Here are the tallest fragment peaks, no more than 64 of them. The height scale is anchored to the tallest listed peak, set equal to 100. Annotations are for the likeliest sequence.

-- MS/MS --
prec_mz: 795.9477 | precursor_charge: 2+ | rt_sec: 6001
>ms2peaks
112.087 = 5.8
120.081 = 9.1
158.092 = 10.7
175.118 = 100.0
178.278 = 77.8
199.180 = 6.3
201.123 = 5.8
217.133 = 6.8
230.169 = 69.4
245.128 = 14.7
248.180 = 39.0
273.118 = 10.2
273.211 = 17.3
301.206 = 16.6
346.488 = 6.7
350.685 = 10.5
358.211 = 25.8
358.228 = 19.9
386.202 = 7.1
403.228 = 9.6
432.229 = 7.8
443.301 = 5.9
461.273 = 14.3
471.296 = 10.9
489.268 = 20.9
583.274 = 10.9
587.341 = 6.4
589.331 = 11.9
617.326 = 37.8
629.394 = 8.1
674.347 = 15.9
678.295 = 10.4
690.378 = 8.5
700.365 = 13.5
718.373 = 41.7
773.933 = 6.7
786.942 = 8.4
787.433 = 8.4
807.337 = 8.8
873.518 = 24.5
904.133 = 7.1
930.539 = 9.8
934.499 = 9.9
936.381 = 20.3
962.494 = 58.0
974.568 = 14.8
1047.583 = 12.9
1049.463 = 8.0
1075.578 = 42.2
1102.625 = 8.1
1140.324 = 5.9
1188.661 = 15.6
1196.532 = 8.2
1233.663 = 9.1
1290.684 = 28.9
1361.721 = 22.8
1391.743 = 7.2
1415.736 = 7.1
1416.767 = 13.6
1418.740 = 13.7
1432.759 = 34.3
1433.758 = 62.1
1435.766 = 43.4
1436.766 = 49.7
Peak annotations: 112.087 is immonium R-NH3 | 120.081 is immonium F | 158.092 is y1-NH3+ | 175.118 is y1+ | 217.133 is internal PF-CO | 230.169 is cleaved tag | 245.128 is internal PF | 273.118 is y2-NH3+ | 273.211 is a1+ | 301.206 is b1+ | 358.211 is internal PFL | 358.228 is b2+ | 386.202 is y3-NH3+ | 403.228 is y3+ | 461.273 is a3+ | 471.296 is internal PFLI | 489.268 is b3+ | 589.331 is a4+ | 617.326 is b4+ | 629.394 is y5+ | 690.378 is a5+ | 700.365 is b5-H2O+ | 718.373 is b5+ | 786.942 is precursor-H2O++ | 787.433 is precursor-NH3++ | 873.518 is y7+ | 934.499 is a7+ | 962.494 is b7+ | 974.568 is y8+ | 1047.583 is a8+ | 1075.578 is b8+ | 1102.625 is y9+ | 1188.661 is b9+ | 1233.663 is y10+ | 1290.684 is y11+ | 1416.767 is b11+
Match: (+229.16)-AGMQTPFLIIDR (near certain)
Mods: a TMT 6/10/11-plex tag on the N-terminus
Chemical formula: C69[13C]4H120N17[15N]O19S
Precursor mass error: +0.4 ppm
Cleavages seen: 9 of 11
Neutral mass: 1589.881 Da
Stretches of unproven order: P6-F7, I10-D11

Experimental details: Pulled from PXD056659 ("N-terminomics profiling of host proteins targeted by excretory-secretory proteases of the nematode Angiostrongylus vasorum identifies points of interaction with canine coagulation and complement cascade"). Species listed for the study: Canis lupus familiaris and Angiostrongylus vasorum. The sample: material: serum; health: healthy; tmt channels: Angiostrongylus vasorum ESP-treated and PBS control, 5 dogs each; extract: post-polymer N-terminal peptides (TAILS). Protein cleavage by trypsin. MS/MS on Orbitrap Fusion Lumos, fragmentation by HCD.